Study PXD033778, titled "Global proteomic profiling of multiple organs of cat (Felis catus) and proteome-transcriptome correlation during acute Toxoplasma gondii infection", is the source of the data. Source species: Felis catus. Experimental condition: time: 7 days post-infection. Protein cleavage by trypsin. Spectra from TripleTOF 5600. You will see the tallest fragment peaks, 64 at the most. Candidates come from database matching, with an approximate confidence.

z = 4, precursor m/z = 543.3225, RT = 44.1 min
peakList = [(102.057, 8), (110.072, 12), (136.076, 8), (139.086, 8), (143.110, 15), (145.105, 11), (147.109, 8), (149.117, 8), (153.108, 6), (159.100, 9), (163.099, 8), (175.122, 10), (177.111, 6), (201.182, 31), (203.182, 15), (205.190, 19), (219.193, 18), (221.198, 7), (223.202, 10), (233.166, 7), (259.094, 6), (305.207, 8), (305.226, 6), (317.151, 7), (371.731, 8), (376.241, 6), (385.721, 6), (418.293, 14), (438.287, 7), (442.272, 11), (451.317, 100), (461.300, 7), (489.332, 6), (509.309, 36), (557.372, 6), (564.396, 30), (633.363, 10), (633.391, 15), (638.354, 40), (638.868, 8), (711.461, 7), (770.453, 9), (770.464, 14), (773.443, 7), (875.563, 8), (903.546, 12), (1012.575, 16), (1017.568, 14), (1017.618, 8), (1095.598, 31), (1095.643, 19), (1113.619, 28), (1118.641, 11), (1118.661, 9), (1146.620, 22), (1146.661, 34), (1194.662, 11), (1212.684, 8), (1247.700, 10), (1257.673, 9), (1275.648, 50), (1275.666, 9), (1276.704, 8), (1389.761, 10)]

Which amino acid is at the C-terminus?
K, lysine.

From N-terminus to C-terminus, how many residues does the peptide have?
The peptide has 13 residues.

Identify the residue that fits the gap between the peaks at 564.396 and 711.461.
The spacing of 147.065 matches phenylalanine (F), whose residue mass is 147.068.

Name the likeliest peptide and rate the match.
(+304.21)-RIESLNEEIAFLK(+304.21)
Confidence: 0.99

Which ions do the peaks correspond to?
y1 at 451.317 | y2 at 564.396 | y3 at 711.461 | b5 at 903.546 | b6 at 1017.618 | b6(2+) at 509.309 | b7 at 1146.661 | b8 at 1275.666 | b8(2+) at 638.354 | b2-NH3 at 557.372 | b4-NH3 at 773.443 | b8-H2O at 1257.673 | a5 at 875.563 | a7 at 1118.641

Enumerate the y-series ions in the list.
y1, y2 and y3.

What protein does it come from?
Desmin (DES, A0ABI7XZW9), residues 272 to 284.